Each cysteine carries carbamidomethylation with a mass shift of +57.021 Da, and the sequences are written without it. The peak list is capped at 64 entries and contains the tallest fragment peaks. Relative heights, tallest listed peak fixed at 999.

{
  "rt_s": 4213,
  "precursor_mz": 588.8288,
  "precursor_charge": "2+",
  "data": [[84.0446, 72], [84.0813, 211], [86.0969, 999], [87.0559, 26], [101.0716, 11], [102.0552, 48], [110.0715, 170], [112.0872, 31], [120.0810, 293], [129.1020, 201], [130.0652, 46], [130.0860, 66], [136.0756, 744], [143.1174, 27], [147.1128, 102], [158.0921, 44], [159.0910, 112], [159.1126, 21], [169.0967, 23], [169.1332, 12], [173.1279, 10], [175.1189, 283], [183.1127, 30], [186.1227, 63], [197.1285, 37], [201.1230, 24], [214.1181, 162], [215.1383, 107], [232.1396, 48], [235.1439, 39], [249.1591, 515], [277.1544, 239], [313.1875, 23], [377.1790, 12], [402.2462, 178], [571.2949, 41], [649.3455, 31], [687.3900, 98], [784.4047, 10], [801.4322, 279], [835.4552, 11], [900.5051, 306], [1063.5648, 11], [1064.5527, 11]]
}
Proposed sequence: LYVNVWGIGR
Assignment confidence: firm
Other possibilities: nothing close
PTMs: none
Chemical formula: C56H85N15O13
Calculated mass: 1175.6451 Da
Matched intensity: 72%
Backbone bonds with an ion: 7 of 9
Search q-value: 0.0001
Stretches of unproven order: V5-W6, G7-I8
Fragment assignments:
175.1189  y1
232.1396  y2
402.2462  y4
687.3900  y6
801.4322  y7
900.5051  y8
1063.5648  y9
277.1544  b2
158.0921  y1-NH3
571.2949  y5-NH3
784.4047  y7-NH3
249.1591  a2
186.1227  int. VN-CO
214.1181  int. VN
313.1875  int. VNV
377.1790  int. YVN
86.0969  imm(L/I)
87.0559  imm(N)
112.0872  imm(R-NH3)
136.0756  imm(Y)
159.0910  imm(W)

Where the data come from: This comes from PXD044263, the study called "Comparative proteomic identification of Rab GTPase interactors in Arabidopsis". Species: Arabidopsis thaliana. The protease used was trypsin. The peptides were measured on Q Exactive.